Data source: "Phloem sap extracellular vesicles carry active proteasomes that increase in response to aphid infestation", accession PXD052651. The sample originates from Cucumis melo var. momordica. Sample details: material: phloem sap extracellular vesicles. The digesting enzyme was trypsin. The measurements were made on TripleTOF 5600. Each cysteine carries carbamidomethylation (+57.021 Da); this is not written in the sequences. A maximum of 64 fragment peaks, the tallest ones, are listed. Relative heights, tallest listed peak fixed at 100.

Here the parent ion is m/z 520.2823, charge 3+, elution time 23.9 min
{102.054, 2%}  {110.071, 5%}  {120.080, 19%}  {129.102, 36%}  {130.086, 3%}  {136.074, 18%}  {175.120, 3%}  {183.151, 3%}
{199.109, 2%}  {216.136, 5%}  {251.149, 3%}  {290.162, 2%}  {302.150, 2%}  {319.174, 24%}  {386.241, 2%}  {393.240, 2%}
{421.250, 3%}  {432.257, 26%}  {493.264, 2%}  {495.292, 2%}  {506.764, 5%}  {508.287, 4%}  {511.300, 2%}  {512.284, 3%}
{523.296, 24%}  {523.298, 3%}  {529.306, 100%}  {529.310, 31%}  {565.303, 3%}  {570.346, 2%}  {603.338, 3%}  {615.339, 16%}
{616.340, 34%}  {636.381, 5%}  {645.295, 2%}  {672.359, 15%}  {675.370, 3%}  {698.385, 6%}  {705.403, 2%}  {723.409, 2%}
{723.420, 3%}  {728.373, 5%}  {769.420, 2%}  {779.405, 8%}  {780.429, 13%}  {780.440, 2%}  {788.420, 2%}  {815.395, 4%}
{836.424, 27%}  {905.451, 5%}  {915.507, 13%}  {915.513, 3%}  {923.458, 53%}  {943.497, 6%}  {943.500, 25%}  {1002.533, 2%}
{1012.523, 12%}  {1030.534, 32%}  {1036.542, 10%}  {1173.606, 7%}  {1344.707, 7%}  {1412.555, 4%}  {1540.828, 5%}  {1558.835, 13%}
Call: SKGIHLSGYSPLGSR, probability 98%
Theoretical neutral mass: 1557.8263 Da | Measured neutral mass: 1557.825 Da | Stretches of unproven order: S1-K2, G3-I4, G13-S14
Fragment ions: 110.071 H immonium | 136.074 Y immonium | 175.120 y1 | 199.109 b2-NH3 | 216.136 b2 | 251.149 int IH | 302.150 y3-NH3 | 319.174 y3 | 386.241 b4 | 432.257 y4 | 506.764 b10-H2O^2 | 511.300 y5-H2O | 512.284 y5-NH3 | 523.298 b5 | 529.310 y5 | 616.340 y6 | 636.381 b6 | 672.359 y13^2 | 705.403 b7-H2O | 723.420 b7 | 779.405 y7 | 780.440 b8 | 836.424 y8 | 905.451 y9-H2O | 915.507 a9 | 923.458 y9 | 943.500 b9 | 1002.533 a10 | 1012.523 b10-H2O | 1030.534 b10 | 1036.542 y10 | 1173.606 y11 | 1558.835 precursor